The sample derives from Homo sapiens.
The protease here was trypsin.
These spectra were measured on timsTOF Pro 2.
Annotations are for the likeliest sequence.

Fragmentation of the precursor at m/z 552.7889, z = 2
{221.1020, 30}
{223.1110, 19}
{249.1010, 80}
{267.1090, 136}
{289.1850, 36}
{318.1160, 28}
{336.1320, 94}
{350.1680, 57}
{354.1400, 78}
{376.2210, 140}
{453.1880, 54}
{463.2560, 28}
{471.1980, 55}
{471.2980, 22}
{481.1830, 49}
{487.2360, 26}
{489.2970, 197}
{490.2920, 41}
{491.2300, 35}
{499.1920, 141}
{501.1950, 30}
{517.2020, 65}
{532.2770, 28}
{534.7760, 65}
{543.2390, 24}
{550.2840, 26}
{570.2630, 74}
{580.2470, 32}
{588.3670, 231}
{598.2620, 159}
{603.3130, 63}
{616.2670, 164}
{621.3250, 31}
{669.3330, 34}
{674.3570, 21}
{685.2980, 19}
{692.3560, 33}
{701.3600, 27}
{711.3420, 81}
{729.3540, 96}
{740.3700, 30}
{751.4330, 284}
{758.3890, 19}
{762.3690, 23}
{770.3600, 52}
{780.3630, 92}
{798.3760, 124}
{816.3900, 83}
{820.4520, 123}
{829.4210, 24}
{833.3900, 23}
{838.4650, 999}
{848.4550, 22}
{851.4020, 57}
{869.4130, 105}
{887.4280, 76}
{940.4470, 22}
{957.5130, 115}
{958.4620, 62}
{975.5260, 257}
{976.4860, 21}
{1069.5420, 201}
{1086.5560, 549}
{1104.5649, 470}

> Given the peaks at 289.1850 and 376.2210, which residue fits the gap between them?
Here the gap is 87.0360, a match for serine (S) with its residue mass of 87.0320.

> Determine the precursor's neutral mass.
(m/z − 1.00728) × 2 = 1103.563 Da.

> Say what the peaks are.
y(3) +AAK	289.1850
y(4) +S	376.2210
y(5) +L	489.2970
y(6) +V	588.3670
y(7) +Y	751.4330
y(8) +S	838.4650
y(9) +H	975.5260
b(2) +EH	267.1090
b(3) +S	354.1400
b(4) +Y	517.2020
b(5) +V	616.2670
b(6) +L	729.3540
b(7) +S	816.3900
b(8) +A	887.4280
b(9) +A	958.4620
y(5)-18	471.2980
y(8)-18	820.4520
y(9)-18	957.5130
b(2)-18	249.1010
b(3)-18	336.1320
b(4)-18	499.1920
b(5)-18	598.2620
b(6)-18	711.3420
b(7)-18	798.3760
b(8)-18	869.4130
b(9)-18	940.4470
a(6)	701.3600
prec	1104.5649
internal-SYV	350.1680
internal-SYVL	463.2560

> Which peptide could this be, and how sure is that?
EHSYVLSAAK
Estimated confidence: high, 99%
Not ruled out: none

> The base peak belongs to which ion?
The signal at m/z 838.4650 corresponds to y(8), namely the last 8 residues (SYVLSAAK), charge 1+.

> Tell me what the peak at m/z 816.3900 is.
m/z 816.3900 is identified as b(7), representing the first 7 residues (EHSYVLS), charge 1+.